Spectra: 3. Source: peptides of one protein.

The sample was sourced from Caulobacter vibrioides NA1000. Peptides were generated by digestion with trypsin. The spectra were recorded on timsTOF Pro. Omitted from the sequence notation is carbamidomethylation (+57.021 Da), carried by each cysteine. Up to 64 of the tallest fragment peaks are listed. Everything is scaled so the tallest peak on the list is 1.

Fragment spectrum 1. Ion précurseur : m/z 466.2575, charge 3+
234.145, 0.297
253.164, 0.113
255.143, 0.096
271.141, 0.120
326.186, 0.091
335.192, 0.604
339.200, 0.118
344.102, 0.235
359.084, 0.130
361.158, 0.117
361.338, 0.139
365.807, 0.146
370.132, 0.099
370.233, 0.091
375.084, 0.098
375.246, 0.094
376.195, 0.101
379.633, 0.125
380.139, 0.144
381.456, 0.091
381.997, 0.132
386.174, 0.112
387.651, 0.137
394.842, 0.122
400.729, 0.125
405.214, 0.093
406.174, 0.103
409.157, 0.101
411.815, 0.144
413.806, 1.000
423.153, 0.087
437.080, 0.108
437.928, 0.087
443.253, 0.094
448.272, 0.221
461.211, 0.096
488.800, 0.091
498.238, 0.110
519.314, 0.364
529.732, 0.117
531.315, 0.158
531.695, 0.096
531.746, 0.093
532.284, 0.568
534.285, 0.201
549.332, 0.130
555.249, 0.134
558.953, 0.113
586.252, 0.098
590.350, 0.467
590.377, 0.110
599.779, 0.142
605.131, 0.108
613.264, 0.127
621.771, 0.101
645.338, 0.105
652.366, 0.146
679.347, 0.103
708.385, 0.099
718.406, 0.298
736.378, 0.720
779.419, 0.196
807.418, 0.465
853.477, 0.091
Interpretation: VRFEFGAAALTSK (confident)
Assigned peaks: y2 234.145, y3 335.192, y4 448.272, y5 519.314, y6 590.350, y8 718.406, b4 532.284, b5 679.347, b6 736.378, b7 807.418, a3 375.246, a6 708.385, a7 779.419, GAAA internal 271.141

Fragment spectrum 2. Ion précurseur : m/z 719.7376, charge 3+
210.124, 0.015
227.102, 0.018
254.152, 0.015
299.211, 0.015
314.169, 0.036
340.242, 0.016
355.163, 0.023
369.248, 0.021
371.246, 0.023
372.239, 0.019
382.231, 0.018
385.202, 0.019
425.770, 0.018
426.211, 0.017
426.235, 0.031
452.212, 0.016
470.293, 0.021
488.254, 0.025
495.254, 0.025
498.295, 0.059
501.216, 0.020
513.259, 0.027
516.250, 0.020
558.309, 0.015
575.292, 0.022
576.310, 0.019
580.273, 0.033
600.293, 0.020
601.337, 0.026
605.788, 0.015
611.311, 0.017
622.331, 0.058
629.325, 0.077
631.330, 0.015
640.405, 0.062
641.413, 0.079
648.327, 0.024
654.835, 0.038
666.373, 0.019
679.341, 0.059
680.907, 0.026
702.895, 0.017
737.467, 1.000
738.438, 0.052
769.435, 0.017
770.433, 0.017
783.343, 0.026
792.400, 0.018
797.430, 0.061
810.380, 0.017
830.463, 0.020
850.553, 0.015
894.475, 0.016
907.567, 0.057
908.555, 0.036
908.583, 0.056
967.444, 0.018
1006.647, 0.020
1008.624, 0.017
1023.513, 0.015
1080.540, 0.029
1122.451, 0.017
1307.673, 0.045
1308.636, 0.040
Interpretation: LALAEMPAPEGAVGIPGVIVPR (confident)
Assigned peaks: y3 371.246, y6 640.405, y7 737.467, y8 850.553, y9 907.567, y10 1006.647, y14++ 680.907, y17++ 830.463, b4 369.248, b5 498.295, b6 629.325, b8 797.430, b9 894.475, b10 1023.513, b11 1080.540, b14 1307.673, b6-H2O 611.311, a6 601.337, PE internal 227.102, PGV internal 254.152, LAE internal 314.169, APEG internal 355.163, PAPEG internal 452.212

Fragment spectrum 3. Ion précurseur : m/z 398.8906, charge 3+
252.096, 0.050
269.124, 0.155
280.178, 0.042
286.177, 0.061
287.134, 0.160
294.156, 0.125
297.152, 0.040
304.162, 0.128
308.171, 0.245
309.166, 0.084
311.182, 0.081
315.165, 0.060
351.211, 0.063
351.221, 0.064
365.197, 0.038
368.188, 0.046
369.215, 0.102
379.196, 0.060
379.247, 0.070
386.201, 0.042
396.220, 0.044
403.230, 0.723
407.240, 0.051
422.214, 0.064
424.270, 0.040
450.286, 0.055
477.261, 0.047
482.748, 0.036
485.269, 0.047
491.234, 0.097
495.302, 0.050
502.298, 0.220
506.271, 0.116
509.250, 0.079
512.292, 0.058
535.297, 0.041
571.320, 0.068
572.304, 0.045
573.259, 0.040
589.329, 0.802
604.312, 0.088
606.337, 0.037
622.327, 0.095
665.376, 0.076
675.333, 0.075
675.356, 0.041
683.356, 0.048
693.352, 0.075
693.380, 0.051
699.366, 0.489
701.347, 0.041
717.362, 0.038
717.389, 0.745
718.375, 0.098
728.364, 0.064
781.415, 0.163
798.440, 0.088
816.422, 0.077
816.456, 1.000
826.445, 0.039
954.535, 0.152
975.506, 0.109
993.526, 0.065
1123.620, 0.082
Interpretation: ALGHVQSVVER (confident)
Assigned peaks: y2 304.162, y3 403.230, y4 502.298, y5 589.329, y6 717.389, y7 816.456, y8++ 477.261, y10 1123.620, b6 606.337, y2-NH3 287.134, y3-NH3 386.201, y4-NH3 485.269, y5-H2O 571.320, y5-NH3 572.304, y7-H2O 798.440, b7-H2O 675.356, SVV internal 286.177, GHV internal 294.156, LGH internal 308.171, VQS internal 315.165, LGHV internal 407.240, GHVQ internal 422.214

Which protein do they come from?
Beta sliding clamp (dnaN, B8GXP6).

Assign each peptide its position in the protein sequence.
ALGHVQSVVER (13-23), LALAEMPAPEGAVGIPGVIVPR (182-203), VRFEFGAAALTSK (229-241).

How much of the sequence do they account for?
Of 372 residues, they cover 46 (12%).